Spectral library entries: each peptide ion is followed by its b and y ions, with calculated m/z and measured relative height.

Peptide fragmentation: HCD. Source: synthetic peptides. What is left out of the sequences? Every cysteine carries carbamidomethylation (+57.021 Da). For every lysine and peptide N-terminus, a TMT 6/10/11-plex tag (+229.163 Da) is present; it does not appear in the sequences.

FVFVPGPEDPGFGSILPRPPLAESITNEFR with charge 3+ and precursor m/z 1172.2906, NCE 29
322.19 8% [y2+]
377.24 12% [b1+]
476.31 16% [b2+]
623.38 36% [b3+]
722.44 72% [b4+]
1149.62 100% [y21++]
1217.64 40% [b9+]
1373.71 4% [y12+]
1397.21 32% [y26++]

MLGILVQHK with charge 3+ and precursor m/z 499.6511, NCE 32
257.17 43% [y2++]
321.20 6% [y3++]
361.21 5% [b1+]
370.73 13% [y4++]
376.28 55% [y1+]
427.28 5% [y5++]
474.29 5% [b2+]
512.33 5% [y7++]
513.33 89% [y2+]
531.32 34% [b3+]
561.34 3% [b8++]
568.87 2% [y8++]
641.39 38% [y3+]
644.40 100% [b4+]
740.46 14% [y4+]
757.48 100% [b5+]
853.55 2% [y5+]
856.55 33% [b6+]
984.61 15% [b7+]

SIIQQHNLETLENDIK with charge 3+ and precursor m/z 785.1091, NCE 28
317.20 3% [b1+]
376.28 42% [y1+]
430.29 7% [b2+]
468.78 30% [b6++]
489.36 45% [y2+]
525.80 100% [b7++]
543.37 13% [b3+]
582.34 59% [b8++]
604.39 18% [y3+]
646.86 73% [b9++]
671.43 13% [b4+]
697.39 32% [b10++]
709.39 1% [y10++]
718.43 44% [y4+]
753.93 17% [b11++]
777.92 10% [y11++]
799.49 27% [b5+]
818.45 24% [b12++]
847.47 46% [y5+]
875.47 6% [b13++]
932.98 10% [b14++]
936.55 8% [b6+]
960.56 18% [y6+]
989.53 2% [b15++]
1050.59 1% [b7+]
1061.60 23% [y7+]
1190.65 14% [y8+]
1303.73 6% [y9+]
1417.77 4% [y10+]

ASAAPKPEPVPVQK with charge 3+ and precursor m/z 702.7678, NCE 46
301.21 48% [b1+]
302.21 4% [y3++]
350.73 3% [y4++]
376.28 56% [y1+]
388.24 66% [b2+]
459.28 100% [b3+]
492.82 41% [b6++]
504.33 57% [y2+]
530.31 94% [b4+]
541.34 2% [b7++]
603.40 15% [y3+]
605.86 22% [b8++]
627.37 5% [b5+]
654.39 7% [b9++]
700.46 85% [y4+]
703.92 3% [b10++]
740.47 1% [y9++]
799.52 9% [y5+]
896.58 11% [y6+]
984.62 4% [b6+]
1025.62 3% [y7+]
1122.67 4% [y8+]
1210.72 1% [b8+]

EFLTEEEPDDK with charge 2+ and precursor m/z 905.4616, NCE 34
359.21 46% [b1+]
376.28 100% [y1+]
491.30 55% [y2+]
506.28 44% [b2+]
606.33 3% [y3+]
619.37 42% [b3+]
703.38 83% [y4+]
720.41 23% [b4+]
832.42 16% [y5+]
849.46 27% [b5+]
961.47 18% [y6+]
978.50 31% [b6+]
1090.51 14% [y7+]
1107.54 44% [b7+]
1191.56 27% [y8+]
1304.64 13% [y9+]
1319.62 20% [b9+]
1434.65 27% [b10+]
1451.71 15% [y10+]

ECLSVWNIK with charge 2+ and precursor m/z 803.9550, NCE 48
359.21 100% [b1+]
376.28 56% [y1+]
489.36 19% [y2+]
519.24 85% [b2+]
603.40 10% [y3+]
632.33 41% [b3+]
719.36 67% [b4+]
789.48 7% [y4+]
818.43 14% [b5+]
888.55 1% [y5+]
1004.51 2% [b6+]
1118.55 2% [b7+]

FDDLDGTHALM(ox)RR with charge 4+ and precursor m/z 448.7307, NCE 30
175.12 9% [y1+]
267.15 4% [y6+++]
300.83 1% [y7+++]
319.84 6% [y8+++]
331.69 4% [y5++]
358.18 3% [y9+++]
377.24 6% [b1+]
400.22 9% [y6++]
450.75 3% [y7++]
479.26 29% [y8++]
492.27 20% [b2+]
536.77 38% [y9++]
593.31 3% [y10++]
607.29 100% [b3+]
720.38 10% [b4+]
835.40 7% [b5+]
892.42 2% [b6+]

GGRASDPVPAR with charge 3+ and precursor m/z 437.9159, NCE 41
172.11 4% [y3++]
175.12 89% [y1+]
246.16 7% [y2+]
250.66 17% [b3++]
287.19 5% [b1+]
329.70 8% [b5++]
343.21 44% [y3+]
344.21 15% [b2+]
387.21 100% [b6++]
435.74 14% [b7++]
442.28 6% [y4+]
485.27 8% [b8++]
539.33 88% [y5+]
658.38 5% [b5+]
773.41 5% [b6+]

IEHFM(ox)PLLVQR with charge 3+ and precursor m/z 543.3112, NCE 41
175.12 23% [y1+]
303.18 6% [y2+]
305.18 48% [b3++]
343.25 23% [b1+]
363.24 2% [y6++]
378.72 14% [b4++]
402.25 11% [y3+]
452.23 13% [b5++]
472.30 100% [b2+]
500.76 2% [b6++]
515.33 25% [y4+]
557.30 1% [b7++]
609.36 79% [b3+]
628.41 16% [y5+]
725.47 73% [y6+]
756.42 8% [b4+]
872.50 1% [y7+]
903.46 2% [b5+]

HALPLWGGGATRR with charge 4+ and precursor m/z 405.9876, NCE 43
175.12 32% [y1+]
184.12 15% [b1++]
219.64 6% [b2++]
276.18 1% [b3++]
280.67 1% [y5++]
309.18 4% [y6++]
331.22 1% [y2+]
337.69 16% [y7++]
367.23 100% [b1+]
430.73 28% [y8++]
438.27 84% [b2+]
487.27 9% [y9++]
535.80 4% [y10++]
551.35 22% [b3+]
617.35 2% [y6+]
674.37 7% [y7+]
860.45 1% [y8+]

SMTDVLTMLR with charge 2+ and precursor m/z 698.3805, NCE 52
175.12 43% [y1+]
288.20 6% [y2+]
317.20 22% [b1+]
419.24 3% [y3+]
448.24 10% [b2+]
520.29 3% [y4+]
549.29 7% [b3+]
633.38 2% [y5+]
664.32 100% [b4+]
732.44 9% [y6+]
763.39 18% [b5+]
876.47 5% [b6+]

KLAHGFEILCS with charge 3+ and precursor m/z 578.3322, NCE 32
106.05 2% [y1+]
266.08 24% [y2+]
379.16 2% [y3+]
386.28 2% [b3++]
454.81 9% [b4++]
483.32 9% [b5++]
556.85 12% [b6++]
621.37 100% [b7++]
677.92 53% [b8++]
734.46 13% [b9++]
771.55 1% [b3+]

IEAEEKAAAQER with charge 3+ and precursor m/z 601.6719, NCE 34
175.12 100% [y1+]
304.16 6% [y2+]
343.25 31% [b1+]
432.22 4% [y3+]
472.30 27% [b2+]
501.80 31% [y7++]
503.26 7% [y4+]
543.33 11% [b3+]
566.32 30% [y8++]
574.29 10% [y5+]
579.84 30% [b6++]
615.36 35% [b7++]
630.84 7% [y9++]
645.33 12% [y6+]
650.88 43% [b8++]
666.36 23% [y10++]
672.38 22% [b4+]
686.40 33% [b9++]
730.88 31% [y11++]
750.43 17% [b10++]
814.95 42% [b11++]